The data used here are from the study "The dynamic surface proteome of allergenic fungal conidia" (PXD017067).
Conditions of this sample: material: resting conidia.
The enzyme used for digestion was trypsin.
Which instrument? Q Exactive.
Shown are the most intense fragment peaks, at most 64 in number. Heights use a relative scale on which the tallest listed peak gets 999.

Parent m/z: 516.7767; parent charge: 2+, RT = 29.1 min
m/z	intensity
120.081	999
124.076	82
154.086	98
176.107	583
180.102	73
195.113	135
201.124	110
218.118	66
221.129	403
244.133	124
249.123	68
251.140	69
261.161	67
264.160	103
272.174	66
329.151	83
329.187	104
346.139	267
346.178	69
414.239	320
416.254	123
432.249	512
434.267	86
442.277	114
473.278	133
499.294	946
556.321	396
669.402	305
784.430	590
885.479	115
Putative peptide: FTDINAVRP
Match probability: 0.99
Precursor mass error: -1.1 ppm; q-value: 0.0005; Protein: Exo-beta-1,3-glucanase, putative (AFUA_3G07520, Q4WWY2); Measured neutral mass: 1031.539 Da; Termini: one end was not made by the enzyme; Order not shown by the fragments: A6-V7, R8-P9
Fragment ions:
120.08 imm. F
784.43 y7
221.13 a2
556.32 y5
669.40 y6
346.14 b3-H2O
885.48 y8
442.28 y4
249.12 b2
272.17 y2